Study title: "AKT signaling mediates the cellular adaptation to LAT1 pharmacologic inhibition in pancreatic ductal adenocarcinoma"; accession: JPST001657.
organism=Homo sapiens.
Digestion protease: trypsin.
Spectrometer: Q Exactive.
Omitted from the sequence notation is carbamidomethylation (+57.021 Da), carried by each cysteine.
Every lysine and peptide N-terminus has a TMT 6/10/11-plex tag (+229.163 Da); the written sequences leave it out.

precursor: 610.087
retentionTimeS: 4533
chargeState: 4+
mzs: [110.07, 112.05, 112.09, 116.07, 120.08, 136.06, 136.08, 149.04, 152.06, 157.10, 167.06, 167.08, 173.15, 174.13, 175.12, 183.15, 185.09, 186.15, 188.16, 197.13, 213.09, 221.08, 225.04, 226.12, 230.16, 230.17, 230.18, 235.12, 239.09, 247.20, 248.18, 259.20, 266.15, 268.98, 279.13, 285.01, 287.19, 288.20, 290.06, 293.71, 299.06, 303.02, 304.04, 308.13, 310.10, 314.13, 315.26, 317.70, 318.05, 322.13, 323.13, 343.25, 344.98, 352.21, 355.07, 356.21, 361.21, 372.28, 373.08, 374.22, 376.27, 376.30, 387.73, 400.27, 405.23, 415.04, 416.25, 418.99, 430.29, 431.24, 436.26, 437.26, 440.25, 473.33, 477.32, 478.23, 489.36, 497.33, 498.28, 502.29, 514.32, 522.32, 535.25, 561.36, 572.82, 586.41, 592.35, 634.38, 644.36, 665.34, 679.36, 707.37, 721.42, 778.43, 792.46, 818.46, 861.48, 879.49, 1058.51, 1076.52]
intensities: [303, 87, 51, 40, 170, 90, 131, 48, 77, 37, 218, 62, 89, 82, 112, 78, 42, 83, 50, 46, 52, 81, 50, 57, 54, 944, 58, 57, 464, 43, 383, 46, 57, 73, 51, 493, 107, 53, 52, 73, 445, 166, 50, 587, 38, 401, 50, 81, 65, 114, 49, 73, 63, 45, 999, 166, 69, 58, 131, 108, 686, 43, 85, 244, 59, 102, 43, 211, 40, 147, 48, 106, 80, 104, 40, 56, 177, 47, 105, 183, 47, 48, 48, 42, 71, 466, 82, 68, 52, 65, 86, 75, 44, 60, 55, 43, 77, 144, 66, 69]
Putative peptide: GIPHSASPVS(ph)PDGVQIPLK [0.80]; alternatively GIPHSAS(ph)PVSPDGVQIPLK [0.20]
The doubt is over which residue is modified.
Protein's organism: Homo sapiens
Measured neutral mass: 2436.319 Da
Peak assignments (best match): imm(H) 110.07, whole tag 230.17, a1 259.20, b1 287.19, y3^2 293.71, b4^2 317.70, b5-H2O^2 352.21, b5^2 361.21, a2 372.28, y1 376.27, b6-H2O^2 387.73, b2 400.27, b7-H2O^2 431.24, b7^2 440.25, y2 489.36, b3 497.33, b10-H3PO4^2 572.82, y3 586.41, b4 634.38, b13-H3PO4^2 707.37, b5 721.42, b6 792.46, b7-H2O 861.48, b7 879.49